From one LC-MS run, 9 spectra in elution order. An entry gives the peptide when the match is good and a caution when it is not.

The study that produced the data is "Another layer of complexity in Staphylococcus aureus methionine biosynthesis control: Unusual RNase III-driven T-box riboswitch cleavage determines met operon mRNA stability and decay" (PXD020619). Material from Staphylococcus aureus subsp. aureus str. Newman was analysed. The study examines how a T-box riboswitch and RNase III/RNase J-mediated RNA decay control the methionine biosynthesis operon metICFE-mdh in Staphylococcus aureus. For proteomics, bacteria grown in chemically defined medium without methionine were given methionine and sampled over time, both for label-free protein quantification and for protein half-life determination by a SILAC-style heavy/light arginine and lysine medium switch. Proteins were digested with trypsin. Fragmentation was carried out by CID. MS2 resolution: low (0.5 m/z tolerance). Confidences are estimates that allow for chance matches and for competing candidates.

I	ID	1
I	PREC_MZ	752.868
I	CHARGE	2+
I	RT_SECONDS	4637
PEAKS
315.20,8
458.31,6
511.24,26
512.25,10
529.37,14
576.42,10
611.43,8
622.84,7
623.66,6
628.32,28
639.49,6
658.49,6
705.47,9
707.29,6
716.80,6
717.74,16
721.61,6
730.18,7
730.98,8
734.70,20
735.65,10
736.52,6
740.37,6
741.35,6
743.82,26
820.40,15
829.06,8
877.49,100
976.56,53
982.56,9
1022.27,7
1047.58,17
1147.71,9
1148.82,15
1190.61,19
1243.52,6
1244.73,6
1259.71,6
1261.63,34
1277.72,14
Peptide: [Carbamidomethyl]-GLETAVGDEGGFAPK, likely
Fragment matches:
mz,ion
315.20,y3
458.31,b4
511.24,b5-H2O
512.25,b5-H2O isotope
529.37,b5
576.42,y6
611.43,b6-NH3
628.32,b6
639.49,y13++
705.47,y7
743.82,precursor-H2O++
820.40,y8
877.49,y9
976.56,y10
1047.58,y11
1148.82,y12
1190.61,b12
1243.52,b13-H2O
1259.71,y13-H2O
1261.63,b13
1277.72,y13

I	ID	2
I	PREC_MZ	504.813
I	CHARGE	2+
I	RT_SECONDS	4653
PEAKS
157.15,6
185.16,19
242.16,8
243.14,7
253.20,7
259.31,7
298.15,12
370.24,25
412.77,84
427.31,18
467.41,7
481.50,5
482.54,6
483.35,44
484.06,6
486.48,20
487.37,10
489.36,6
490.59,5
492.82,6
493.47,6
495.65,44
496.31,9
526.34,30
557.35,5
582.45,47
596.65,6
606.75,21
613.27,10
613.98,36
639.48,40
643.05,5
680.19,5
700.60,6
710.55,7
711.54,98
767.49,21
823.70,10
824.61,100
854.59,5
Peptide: ALIEVLQSK[Label:13C(6)15N(2)], near certain
Fragment matches:
mz,ion
157.15,a2
185.16,b2
242.16,y2
298.15,b3
370.24,y3
412.77,y7++
427.31,b4
483.35,y4
495.65,precursor-H2O++
526.34,b5
582.45,y5
639.48,b6
711.54,y6
767.49,b7
824.61,y7
854.59,b8

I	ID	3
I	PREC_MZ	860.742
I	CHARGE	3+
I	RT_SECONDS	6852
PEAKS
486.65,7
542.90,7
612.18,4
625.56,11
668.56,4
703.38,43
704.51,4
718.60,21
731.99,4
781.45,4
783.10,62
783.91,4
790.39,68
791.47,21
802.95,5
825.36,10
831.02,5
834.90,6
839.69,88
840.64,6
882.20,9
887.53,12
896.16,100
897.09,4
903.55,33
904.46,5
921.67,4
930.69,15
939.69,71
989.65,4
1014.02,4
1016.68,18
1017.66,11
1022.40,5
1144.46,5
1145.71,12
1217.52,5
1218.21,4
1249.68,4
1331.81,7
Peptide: NN[Deamidated]GGGHLNHSLFWELLSPNSEEK, toss-up / NNGGGHLN[Deamidated]HSLFWELLSPNSEEK, long shot / N[Deamidated]NGGGHLNHSLFWELLSPNSEEK, long shot
The site of the modification is ambiguous.
Fragment matches, taking the likeliest candidate:
mz,ion
542.90,b11-H2O++
625.56,b12++
703.38,y6
704.51,y6 isotope
718.60,b13++
783.10,b14++
790.39,y7
791.47,y7 isotope
839.69,b15++
896.16,b16++
903.55,y8
904.46,y8 isotope
930.69,b17-H2O++
939.69,b17++
989.65,b10
1016.68,y9
1017.66,y9 isotope
1022.40,y17++
1145.71,y10
1249.68,b12
1331.81,y11

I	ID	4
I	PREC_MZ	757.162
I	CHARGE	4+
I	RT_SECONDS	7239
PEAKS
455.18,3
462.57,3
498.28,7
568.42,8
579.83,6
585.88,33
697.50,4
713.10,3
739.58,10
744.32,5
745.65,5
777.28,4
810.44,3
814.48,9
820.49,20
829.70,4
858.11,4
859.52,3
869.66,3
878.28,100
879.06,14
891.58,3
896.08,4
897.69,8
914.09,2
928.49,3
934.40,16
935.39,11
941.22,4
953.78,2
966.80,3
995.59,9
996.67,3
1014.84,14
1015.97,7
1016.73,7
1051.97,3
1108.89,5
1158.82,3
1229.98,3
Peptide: [Delta:H(2)C(2)]-LSNNIEINAYIPGIGHNLQEHSVVLVR, likely
Fragment matches:
mz,ion
455.18,b4
568.42,b5
585.88,y16+++
697.50,b6
739.58,y20+++
810.44,b7
814.48,y22-H2O+++ or b22+++
820.49,y22+++ or y15-H2O++
829.70,y15++
878.28,y16++
995.59,b9
996.67,b9 isotope
1051.97,y19++
1108.89,y20++
1158.82,b10
1229.98,y22++

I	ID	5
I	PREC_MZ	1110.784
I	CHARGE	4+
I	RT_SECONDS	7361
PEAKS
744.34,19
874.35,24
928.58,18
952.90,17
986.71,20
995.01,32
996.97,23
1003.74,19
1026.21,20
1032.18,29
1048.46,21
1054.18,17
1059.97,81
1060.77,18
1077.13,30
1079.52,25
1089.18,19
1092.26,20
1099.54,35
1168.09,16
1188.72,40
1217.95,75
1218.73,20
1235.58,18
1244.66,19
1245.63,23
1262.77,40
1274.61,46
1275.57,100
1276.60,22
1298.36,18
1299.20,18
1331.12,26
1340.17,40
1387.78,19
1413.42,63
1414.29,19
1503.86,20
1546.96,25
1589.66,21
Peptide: ELKEEHGYFEPQQFENPANPEVHELTTGPELLQQFEGK via the M+1 peak, toss-up
Fragment matches:
mz,ion
744.34,b12++
986.71,b8
1003.74,b16++
1032.18,b26+++
1059.97,y28+++
1188.72,y10
1217.95,y22++
1235.58,b32+++
1244.66,b10-H2O
1245.63,y11
1262.77,b10
1274.61,y23++
1298.36,b22-H2O++
1589.66,y28++

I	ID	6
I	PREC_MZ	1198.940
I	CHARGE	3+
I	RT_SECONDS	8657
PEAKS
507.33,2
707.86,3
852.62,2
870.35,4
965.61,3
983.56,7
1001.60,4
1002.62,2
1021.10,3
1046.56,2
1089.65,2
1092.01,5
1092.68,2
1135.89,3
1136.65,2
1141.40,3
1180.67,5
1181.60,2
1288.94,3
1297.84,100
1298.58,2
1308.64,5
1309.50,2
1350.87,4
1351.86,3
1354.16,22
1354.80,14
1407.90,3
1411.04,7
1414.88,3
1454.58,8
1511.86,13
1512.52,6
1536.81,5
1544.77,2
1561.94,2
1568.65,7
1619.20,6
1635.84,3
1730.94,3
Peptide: ATDATIDSLLPLLDDGDILIDGGNTNYQDTIR[Label:13C(6)15N(4)]R[Label:13C(6)15N(4)], very likely
Fragment matches:
mz,ion
707.86,y12++
870.35,b9-H2O
1001.60,b10
1002.62,b10 isotope
1021.10,y18++
1297.84,y23++
1354.16,y24++
1411.04,y25++
1414.88,y12
1454.58,y26++
1511.86,y27++
1536.81,b15-H2O
1568.65,y28++

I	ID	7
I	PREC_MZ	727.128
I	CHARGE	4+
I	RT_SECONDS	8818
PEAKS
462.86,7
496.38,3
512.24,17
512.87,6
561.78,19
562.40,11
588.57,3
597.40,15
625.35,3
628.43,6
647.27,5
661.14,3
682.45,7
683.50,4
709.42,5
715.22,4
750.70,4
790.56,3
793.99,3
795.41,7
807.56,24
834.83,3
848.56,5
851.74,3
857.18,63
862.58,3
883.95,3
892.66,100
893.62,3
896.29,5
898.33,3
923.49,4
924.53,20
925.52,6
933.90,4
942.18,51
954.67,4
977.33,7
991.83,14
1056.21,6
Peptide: [Delta:H(2)C(2)]-IQEVEGLEVVAVNDLTDDDMLAHLLK, long shot
Fragment matches:
mz,ion
496.38,b4
512.24,b9++
561.78,b10++
597.40,a5 or b11++
625.35,b5
682.45,b6
795.41,b7
807.56,y14++ or y7-H2O
857.18,y15++
892.66,y16++
924.53,b8
925.52,b8 isotope
942.18,y17++
991.83,y18++
1056.21,y19++

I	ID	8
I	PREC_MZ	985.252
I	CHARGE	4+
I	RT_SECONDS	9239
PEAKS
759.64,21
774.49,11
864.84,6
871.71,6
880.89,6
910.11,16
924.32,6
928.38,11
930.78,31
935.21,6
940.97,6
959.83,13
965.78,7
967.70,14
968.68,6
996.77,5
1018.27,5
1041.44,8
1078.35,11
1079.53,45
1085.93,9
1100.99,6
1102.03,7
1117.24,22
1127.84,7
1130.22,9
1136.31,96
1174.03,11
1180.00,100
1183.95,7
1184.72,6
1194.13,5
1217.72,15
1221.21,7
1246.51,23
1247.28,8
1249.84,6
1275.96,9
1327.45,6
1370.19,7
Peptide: LSSIMGLNATFIFTHDSIAVGEDGPTHEPIEQLAGLR via the M+1 peak, likely
Fragment matches:
mz,ion
759.64,y14++
910.11,y17++
959.83,y18++
996.77,y9
1041.44,y29+++
1079.53,y30+++ or b21-H2O++
1117.24,y31+++
1136.31,y32+++
1180.00,y33+++
1217.72,y34+++ or b35+++
1221.21,y23++
1246.51,y35+++

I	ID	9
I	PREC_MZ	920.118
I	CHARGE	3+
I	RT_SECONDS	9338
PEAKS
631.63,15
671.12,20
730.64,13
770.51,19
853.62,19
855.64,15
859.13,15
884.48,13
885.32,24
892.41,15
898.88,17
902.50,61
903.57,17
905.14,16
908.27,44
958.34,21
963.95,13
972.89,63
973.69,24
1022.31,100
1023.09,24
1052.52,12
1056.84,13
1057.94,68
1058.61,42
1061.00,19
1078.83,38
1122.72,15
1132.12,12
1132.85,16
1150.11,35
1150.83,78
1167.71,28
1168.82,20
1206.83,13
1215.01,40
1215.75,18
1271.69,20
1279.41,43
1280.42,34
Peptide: SLEEGQAVEFEVVEGDRGPQAAN[Deamidated]VVK, likely
Fragment matches:
mz,ion
730.64,y7
770.51,y15++
853.62,y24+++
884.48,y9
908.27,y17++
972.89,y18++
1022.31,y19++
1057.94,y20++
1078.83,b20++
1150.11,b22++
1150.83,y22++
1215.01,y23++
1279.41,y24++